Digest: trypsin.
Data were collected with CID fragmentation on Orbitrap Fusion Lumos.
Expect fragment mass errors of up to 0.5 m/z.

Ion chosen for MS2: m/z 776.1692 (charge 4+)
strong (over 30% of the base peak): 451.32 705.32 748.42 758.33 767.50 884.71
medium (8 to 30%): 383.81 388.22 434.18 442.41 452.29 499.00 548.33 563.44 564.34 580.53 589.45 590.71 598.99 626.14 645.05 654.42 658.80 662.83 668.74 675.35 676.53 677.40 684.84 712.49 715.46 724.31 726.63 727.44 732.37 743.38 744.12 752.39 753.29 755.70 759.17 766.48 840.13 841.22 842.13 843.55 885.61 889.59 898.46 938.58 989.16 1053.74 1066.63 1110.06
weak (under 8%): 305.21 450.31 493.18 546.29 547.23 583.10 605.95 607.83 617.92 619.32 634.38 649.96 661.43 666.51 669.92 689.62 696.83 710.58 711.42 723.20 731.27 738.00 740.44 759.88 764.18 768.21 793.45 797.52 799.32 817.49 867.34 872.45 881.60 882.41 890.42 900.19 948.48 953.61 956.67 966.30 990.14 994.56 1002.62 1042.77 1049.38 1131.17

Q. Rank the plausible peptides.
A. (+304.21)-MSPDEGQEELEEVQAELK(+304.21)K(+304.21) 99%

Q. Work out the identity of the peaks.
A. 451.32 y1, 452.29 y1 iso1, 499.00 y3++, 563.44 y4++, 598.99 y5++ or y10+++, 654.42 b9++, 712.49 y7++, 766.48 b11-H2O++, 840.13 b12++, 898.46 y10++, 989.16 b15++, 1049.38 b7, 1053.74 b16++, 1110.06 b17++

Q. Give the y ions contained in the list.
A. y1, y3, y4, y7 and y10.

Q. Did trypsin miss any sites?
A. Cleavage did not occur after K18; the total is 1.

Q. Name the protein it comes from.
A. Putative divalent cation/proton antiporter TMEM165 (TMEM165, Q9HC07), residues 181 to 199.